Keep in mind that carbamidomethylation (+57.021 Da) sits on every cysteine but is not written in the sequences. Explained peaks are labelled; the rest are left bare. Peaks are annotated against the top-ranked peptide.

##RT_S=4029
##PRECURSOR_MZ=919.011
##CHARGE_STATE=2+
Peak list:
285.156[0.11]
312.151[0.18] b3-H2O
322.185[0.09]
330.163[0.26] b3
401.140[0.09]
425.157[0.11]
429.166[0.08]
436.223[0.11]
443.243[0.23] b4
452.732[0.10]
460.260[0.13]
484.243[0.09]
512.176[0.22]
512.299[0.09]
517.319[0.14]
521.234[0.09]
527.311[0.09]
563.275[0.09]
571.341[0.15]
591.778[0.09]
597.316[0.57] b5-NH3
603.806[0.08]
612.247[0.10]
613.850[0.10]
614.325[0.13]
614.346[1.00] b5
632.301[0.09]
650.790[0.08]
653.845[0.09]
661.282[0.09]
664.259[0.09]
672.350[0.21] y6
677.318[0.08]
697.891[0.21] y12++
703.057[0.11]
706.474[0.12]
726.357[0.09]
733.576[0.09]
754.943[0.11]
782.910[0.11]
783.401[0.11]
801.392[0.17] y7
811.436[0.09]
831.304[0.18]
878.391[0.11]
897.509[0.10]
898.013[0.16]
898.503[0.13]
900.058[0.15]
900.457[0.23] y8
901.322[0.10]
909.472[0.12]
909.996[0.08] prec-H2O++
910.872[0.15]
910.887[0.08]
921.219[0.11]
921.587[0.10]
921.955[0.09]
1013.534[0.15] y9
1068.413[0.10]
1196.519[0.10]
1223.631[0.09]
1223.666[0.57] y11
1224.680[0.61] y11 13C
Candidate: DTIIK(+43.01)PLLVEPEGLEK, probability 35%

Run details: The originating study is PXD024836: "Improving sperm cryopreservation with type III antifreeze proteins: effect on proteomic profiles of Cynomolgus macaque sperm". Digestion was done with trypsin. These spectra were measured on timsTOF Pro.